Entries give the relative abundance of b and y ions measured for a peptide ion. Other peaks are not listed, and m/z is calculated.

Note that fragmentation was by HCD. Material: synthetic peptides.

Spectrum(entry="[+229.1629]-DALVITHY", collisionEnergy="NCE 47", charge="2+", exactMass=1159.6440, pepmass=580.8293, mass_to_charge=[319.140, 345.197, 416.234, 420.188, 529.318, 628.387, 741.471], relInt=[90, 190, 559, 10, 999, 529, 70], ion=["y2", "b1", "b2", "y3", "b3", "b4", "b5"])

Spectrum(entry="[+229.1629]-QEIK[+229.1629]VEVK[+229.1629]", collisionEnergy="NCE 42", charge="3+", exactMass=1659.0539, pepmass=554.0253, mass_to_charge=[358.229, 376.276, 475.344, 479.310, 487.271, 528.845, 530.860, 587.402, 593.366, 600.355, 604.387, 642.900, 651.924, 703.455, 957.613, 1060.713, 1185.724], relInt=[723, 827, 723, 517, 999, 241, 276, 517, 861, 448, 620, 276, 620, 551, 69, 69, 34], ion=["b1", "y1", "y2", "b4++", "b2", "b5++", "y5++", "y6++", "b6++", "b3", "y3", "b7++", "y7++", "y4", "b4", "y5", "b6"])

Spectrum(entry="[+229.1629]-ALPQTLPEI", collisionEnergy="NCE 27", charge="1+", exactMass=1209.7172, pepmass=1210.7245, mass_to_charge=[301.207, 358.197, 414.291, 471.281, 511.344, 639.403, 740.450, 797.440, 853.534, 910.524, 950.587, 1079.630], relInt=[50, 40, 340, 10, 10, 110, 270, 240, 999, 40, 10, 80], ion=["b1", "y3", "b2", "y4", "b3", "b4", "b5", "y7", "b6", "y8", "b7", "b8"])

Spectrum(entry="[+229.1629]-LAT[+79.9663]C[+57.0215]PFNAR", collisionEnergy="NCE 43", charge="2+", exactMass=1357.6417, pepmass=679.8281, mass_to_charge=[175.119, 246.156, 343.254, 360.199, 414.291, 507.267, 604.320, 764.351], relInt=[999, 280, 939, 110, 500, 60, 519, 240], ion=["y1", "y2", "b1", "y3", "b2", "y4", "y5", "y6"])

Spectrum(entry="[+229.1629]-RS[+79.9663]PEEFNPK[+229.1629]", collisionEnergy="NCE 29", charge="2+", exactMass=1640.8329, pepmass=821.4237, mass_to_charge=[376.276, 386.271, 473.328, 587.371, 734.440, 779.365, 863.482, 908.408, 1089.578, 1169.519], relInt=[250, 410, 999, 160, 250, 110, 110, 120, 659, 170], ion=["y1", "b1", "y2", "y3", "y4", "b4", "y5", "b5", "y7", "b7"])

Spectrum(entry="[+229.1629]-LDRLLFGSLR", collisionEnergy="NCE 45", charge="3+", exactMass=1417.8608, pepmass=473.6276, mass_to_charge=[175.119, 288.203, 307.695, 343.254, 364.237, 375.235, 420.779, 432.257, 458.281, 481.301, 494.313, 522.824, 538.814, 566.340, 579.325, 614.382, 622.882, 692.409, 805.493, 840.550, 987.619, 1044.640], relInt=[999, 80, 340, 270, 60, 60, 110, 420, 500, 110, 50, 110, 20, 30, 480, 20, 20, 250, 140, 10, 10, 20], ion=["y1", "y2", "b3++", "b1", "b4++", "y3", "b5++", "y4", "b2", "y8++", "b6++", "b7++", "y9++", "b8++", "y5", "b3", "b9++", "y6", "y7", "b5", "b6", "b7"])

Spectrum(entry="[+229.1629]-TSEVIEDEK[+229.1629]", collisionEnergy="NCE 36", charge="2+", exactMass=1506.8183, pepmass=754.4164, mass_to_charge=[331.218, 376.276, 418.250, 505.318, 547.292, 620.345, 646.361, 749.388, 759.445, 862.472, 888.488, 961.540, 1003.515, 1090.583, 1132.557, 1177.615], relInt=[280, 500, 130, 999, 679, 320, 589, 400, 340, 390, 300, 280, 759, 120, 180, 300], ion=["b1", "y1", "b2", "y2", "b3", "y3", "b4", "y4", "b5", "y5", "b6", "y6", "b7", "y7", "b8", "y8"])

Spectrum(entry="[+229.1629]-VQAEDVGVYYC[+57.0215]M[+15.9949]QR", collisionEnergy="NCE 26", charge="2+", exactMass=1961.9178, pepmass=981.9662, mass_to_charge=[175.119, 303.178, 329.239, 457.297, 528.334, 610.244, 657.377, 772.404, 871.472, 928.494, 936.370, 1027.562, 1092.460, 1190.625, 1191.529, 1306.555, 1353.689, 1435.598, 1506.635, 1634.694, 1788.813], relInt=[130, 50, 470, 310, 140, 50, 220, 899, 300, 999, 150, 300, 190, 190, 410, 130, 130, 90, 110, 160, 50], ion=["y1", "y2", "b1", "b2", "b3", "y4", "b4", "b5", "b6", "b7", "y6", "b8", "y8", "b9", "y9", "y10", "b10", "y11", "y12", "y13", "b13"])

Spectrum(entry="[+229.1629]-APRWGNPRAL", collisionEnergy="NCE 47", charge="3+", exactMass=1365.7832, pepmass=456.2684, mass_to_charge=[132.102, 203.139, 228.650, 277.684, 301.207, 359.240, 370.724, 399.235, 456.256, 456.293, 504.782, 533.799, 570.336, 627.357, 813.437, 911.505], relInt=[150, 50, 20, 150, 999, 30, 20, 90, 160, 130, 40, 10, 50, 180, 70, 20], ion=["y1", "y2", "y4++", "b3++", "b1", "y3", "b4++", "b5++", "b6++", "y4", "b7++", "y9++", "y5", "y6", "y7", "b6"])

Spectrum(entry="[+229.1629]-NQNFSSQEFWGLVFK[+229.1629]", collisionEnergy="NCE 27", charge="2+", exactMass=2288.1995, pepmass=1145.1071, mass_to_charge=[344.213, 376.276, 472.272, 523.344, 586.315, 622.413, 733.383, 735.497, 792.518, 820.415, 907.447, 978.597, 1035.506, 1125.666, 1164.548, 1311.617, 1382.767, 1469.799, 1497.696, 1766.870], relInt=[180, 779, 190, 999, 200, 460, 270, 110, 490, 270, 100, 340, 170, 260, 370, 210, 120, 170, 110, 140], ion=["b1", "y1", "b2", "y2", "b3", "y3", "b4", "y4", "y5", "b5", "b6", "y6", "b7", "y7", "b8", "b9", "y9", "y10", "b10", "b13"])